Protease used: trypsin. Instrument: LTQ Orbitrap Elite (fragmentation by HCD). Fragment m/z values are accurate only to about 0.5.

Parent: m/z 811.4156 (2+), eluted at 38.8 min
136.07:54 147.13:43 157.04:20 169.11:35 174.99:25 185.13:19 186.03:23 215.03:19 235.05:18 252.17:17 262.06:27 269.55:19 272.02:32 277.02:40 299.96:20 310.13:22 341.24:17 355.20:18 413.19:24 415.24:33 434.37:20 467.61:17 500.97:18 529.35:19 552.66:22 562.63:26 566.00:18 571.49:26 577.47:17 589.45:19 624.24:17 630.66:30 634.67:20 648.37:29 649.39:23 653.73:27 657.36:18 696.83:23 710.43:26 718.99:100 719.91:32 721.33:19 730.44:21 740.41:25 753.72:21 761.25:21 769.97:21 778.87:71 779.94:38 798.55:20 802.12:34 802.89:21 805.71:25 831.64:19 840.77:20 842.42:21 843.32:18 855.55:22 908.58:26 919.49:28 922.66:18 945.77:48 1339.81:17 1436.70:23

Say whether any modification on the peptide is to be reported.
None to report.

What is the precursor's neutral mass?
The expression (m/z − 1.00728) × 2 evaluates to 1620.817 Da.

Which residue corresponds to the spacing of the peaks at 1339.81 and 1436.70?
Taking the difference yields 96.89, in agreement with proline (P), residue mass 97.05.

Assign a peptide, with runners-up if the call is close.
1) GKPTNSEFIAMIADK	confident

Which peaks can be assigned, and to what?
y1 (147.13) | b2-NH3 (169.11) | b2 (186.03) | y2 (262.06) | y5 (577.47) | y6 (648.37) | y13^2 (718.99) | y7 (761.25) | parent-H2O^2 (802.12) | y8 (908.58) | y12 (1339.81) | y13 (1436.70)